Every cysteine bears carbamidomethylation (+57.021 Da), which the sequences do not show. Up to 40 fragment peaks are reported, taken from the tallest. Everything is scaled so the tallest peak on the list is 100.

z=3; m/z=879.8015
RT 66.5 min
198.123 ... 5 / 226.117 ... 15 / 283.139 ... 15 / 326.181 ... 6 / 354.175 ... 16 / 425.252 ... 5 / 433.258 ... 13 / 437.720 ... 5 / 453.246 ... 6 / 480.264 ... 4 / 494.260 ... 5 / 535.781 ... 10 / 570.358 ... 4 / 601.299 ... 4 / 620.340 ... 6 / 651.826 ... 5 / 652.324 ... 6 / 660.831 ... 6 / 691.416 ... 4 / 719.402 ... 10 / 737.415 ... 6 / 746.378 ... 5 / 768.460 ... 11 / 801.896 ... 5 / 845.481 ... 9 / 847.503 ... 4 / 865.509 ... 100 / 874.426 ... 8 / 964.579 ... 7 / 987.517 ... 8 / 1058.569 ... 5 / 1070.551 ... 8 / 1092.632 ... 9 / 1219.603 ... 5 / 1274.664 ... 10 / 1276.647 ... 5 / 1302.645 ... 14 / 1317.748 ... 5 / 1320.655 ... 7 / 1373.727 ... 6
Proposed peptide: MLGLHGHQLTMTPQGAVPPTGPLGVK
Probability correct: 90%
Could also be: n/a
Chemical formula: C117H193N33O32S2
Monoisotopic mass: 2636.3931 Da
Precursor error: -3.9 ppm
Backbone bonds with an ion: 11 of 25
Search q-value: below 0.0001
Neutral mass: 2636.383 Da
Fragment assignments:
ion	m/z
y9	865.509
internal PQGA	354.175
internal PQG	283.139
internal PQ	226.117
b12-H2O	1302.645
y9²⁺	433.258
y8	768.460
b10-H2O²⁺	535.781
y12	1092.632
b10-H2O	1070.551
b8	874.426
b9	987.517
b12	1320.655
y10	964.579
b12-NH3²⁺	652.324
b12²⁺	660.831
internal PQGAV	453.246
b9²⁺	494.260
b8²⁺	437.720
y14	1317.748
b12-H2O²⁺	651.826
b15²⁺	801.896
internal PQ-CO	198.123
b11	1219.603
b7	746.378
y9-H2O	847.503
y6	570.358
b11-H2O²⁺	601.299

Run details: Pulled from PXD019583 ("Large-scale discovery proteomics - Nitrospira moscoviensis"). Sample origin: Nitrospira moscoviensis. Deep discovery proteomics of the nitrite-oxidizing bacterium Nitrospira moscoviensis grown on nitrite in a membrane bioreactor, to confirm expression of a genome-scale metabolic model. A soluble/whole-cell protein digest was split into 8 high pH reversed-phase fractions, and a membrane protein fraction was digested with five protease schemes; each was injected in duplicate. Sample details: run type: fraction series; strain: M-1; genome: NZ_CP011801.1; material: cells; medium: NOB mineral salts medium with nitrite; setting: membrane bioreactor, steady state; extract: soluble protein fraction, high pH reversed-phase fractionated; fraction: high pH fraction 8. The protease here was trypsin. The data come from Q Exactive.